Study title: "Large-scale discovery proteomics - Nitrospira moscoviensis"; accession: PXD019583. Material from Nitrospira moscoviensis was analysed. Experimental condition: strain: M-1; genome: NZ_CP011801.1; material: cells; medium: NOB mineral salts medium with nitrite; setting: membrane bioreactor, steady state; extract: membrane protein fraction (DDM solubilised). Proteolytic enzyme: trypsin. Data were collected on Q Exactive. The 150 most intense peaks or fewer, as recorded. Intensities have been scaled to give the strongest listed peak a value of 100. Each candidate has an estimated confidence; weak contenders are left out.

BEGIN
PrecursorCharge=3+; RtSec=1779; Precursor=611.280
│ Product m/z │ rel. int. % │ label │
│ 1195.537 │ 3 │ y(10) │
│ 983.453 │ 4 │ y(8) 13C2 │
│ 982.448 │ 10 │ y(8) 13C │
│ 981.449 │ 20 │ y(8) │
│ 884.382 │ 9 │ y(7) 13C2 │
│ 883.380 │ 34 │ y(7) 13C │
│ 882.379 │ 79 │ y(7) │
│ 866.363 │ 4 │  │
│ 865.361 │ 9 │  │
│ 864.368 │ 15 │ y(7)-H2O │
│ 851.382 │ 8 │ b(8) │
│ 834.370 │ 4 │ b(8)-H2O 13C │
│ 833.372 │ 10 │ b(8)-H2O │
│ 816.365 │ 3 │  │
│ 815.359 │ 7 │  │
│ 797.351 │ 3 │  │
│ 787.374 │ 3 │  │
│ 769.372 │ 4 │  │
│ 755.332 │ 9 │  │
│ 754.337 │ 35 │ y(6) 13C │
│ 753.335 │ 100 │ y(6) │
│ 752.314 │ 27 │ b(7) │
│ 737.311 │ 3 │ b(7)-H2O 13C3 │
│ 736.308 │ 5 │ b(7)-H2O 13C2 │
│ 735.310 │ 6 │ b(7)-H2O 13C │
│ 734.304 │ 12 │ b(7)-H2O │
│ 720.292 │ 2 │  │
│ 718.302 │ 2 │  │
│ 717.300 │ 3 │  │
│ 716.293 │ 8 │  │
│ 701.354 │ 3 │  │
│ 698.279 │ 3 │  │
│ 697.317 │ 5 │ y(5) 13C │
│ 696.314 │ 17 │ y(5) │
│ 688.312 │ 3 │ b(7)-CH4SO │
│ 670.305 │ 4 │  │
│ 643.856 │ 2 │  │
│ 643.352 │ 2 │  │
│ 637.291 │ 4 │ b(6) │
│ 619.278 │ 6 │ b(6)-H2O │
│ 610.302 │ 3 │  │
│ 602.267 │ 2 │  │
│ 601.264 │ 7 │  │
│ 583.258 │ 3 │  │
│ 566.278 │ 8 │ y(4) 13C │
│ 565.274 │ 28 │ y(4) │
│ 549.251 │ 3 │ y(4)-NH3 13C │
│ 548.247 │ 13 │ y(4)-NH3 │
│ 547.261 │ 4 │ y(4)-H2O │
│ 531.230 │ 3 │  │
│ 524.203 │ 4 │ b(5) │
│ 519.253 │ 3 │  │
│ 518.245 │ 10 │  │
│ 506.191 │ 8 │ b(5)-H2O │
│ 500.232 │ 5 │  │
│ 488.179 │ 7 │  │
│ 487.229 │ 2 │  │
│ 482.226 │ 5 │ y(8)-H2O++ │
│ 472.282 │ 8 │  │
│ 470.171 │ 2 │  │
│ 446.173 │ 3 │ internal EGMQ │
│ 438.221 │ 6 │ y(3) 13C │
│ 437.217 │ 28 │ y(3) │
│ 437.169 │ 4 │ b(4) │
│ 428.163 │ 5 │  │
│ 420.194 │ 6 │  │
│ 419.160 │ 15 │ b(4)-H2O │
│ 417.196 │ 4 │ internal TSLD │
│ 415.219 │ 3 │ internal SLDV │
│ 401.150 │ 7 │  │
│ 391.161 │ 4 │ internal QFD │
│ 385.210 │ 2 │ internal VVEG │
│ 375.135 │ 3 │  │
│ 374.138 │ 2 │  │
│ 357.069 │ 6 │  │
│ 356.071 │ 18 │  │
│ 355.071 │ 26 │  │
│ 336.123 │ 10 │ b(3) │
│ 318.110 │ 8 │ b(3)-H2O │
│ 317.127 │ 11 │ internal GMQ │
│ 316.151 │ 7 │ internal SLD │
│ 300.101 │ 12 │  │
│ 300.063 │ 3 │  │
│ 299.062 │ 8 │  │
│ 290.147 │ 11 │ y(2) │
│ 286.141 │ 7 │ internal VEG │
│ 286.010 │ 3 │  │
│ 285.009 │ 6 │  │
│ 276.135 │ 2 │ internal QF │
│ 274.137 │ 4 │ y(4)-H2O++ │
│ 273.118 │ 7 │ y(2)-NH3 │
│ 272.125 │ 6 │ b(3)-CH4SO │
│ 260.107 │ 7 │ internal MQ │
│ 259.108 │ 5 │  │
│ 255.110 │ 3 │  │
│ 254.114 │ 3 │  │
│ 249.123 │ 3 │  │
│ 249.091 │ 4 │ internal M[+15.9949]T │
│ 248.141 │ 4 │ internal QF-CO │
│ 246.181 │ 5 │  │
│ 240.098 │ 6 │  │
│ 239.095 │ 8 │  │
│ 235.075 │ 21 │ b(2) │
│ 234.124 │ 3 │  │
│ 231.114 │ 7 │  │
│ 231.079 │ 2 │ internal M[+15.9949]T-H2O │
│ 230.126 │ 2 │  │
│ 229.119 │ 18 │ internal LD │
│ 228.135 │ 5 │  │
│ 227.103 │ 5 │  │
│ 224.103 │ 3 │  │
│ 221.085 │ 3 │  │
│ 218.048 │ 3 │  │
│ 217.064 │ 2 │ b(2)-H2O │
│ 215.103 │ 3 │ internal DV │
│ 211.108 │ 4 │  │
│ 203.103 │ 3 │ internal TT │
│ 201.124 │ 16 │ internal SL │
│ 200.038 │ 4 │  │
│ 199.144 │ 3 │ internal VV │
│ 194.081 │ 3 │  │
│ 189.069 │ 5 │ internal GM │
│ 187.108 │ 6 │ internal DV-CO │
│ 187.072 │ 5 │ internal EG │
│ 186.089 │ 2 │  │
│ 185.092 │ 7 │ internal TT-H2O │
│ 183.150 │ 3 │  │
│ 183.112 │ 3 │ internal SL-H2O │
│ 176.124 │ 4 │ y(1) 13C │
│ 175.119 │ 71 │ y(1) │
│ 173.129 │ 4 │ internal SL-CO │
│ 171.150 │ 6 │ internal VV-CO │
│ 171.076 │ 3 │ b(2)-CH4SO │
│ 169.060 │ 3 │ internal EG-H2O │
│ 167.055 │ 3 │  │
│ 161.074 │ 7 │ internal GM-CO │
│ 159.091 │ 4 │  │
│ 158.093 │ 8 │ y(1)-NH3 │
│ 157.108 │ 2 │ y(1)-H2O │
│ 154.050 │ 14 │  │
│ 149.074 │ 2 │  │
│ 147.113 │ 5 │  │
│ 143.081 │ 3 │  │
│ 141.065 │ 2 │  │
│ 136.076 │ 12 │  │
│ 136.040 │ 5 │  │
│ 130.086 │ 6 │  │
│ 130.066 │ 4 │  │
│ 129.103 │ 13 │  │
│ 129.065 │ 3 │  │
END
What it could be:
#1 SM[+15.9949]TTSLDVVEGMQFDR: 99%
Chemical formula: C75H122N20O29S2
Calculated monoisotopic mass: 1830.8128 Da
Bonds covered: 14 of 15
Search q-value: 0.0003
Protein: Chaperonin GroEL (groEL, A0A0K2G9S5)
Location: 181-196
Species: Nitrospira moscoviensis
Observed mass: 1830.818 Da